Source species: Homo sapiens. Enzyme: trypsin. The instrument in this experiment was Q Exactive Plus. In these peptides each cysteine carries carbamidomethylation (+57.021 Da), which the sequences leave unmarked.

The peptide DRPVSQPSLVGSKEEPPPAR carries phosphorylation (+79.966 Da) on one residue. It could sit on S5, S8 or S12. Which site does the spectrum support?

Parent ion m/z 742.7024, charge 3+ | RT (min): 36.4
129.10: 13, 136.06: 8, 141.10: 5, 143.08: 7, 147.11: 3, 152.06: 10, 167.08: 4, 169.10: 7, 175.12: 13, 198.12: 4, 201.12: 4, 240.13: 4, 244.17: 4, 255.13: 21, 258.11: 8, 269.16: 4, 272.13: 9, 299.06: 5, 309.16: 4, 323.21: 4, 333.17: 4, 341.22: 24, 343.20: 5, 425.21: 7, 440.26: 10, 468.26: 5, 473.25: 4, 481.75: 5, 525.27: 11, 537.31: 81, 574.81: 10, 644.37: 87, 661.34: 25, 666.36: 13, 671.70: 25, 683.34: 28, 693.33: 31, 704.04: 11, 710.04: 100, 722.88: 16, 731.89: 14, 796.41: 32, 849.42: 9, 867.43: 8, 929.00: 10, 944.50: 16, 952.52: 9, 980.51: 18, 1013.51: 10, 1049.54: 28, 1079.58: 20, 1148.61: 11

The site is S12, and the peptide is written DRPVSQPSLVGS[Phospho]KEEPPPAR. Fits S12, not S8: b8 at 867.43, b9 at 980.51 and b10 at 1079.58. Checked against b6 at 683.34, b9 at 980.51 and b10 at 1079.58: S12 fits, no fit for S5.

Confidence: 99%
What each peak is: {"175.12": "y1", "343.20": "y3", "440.26": "y4", "537.31": "y5", "269.16": "y5(2+)", "666.36": "y6", "272.13": "b2", "468.26": "b4", "683.34": "b6", "867.43": "b8", "980.51": "b9", "1079.58": "b10", "1049.54": "y10-H3PO4", "525.27": "y10-H3PO4(2+)", "1148.61": "y11-H3PO4", "574.81": "y11-H3PO4(2+)", "929.00": "y18-H3PO4(2+)", "333.17": "b6-H2O(2+)", "849.42": "b8-H2O", "425.21": "b8-H2O(2+)", "481.75": "b9-H2O(2+)", "731.89": "b14-H3PO4(2+)", "796.41": "b15-H3PO4(2+)", "952.52": "a9", "710.04": "p-H3PO4(3+)", "141.10": "internal PA-CO", "169.10": "internal PA", "201.12": "internal SL"}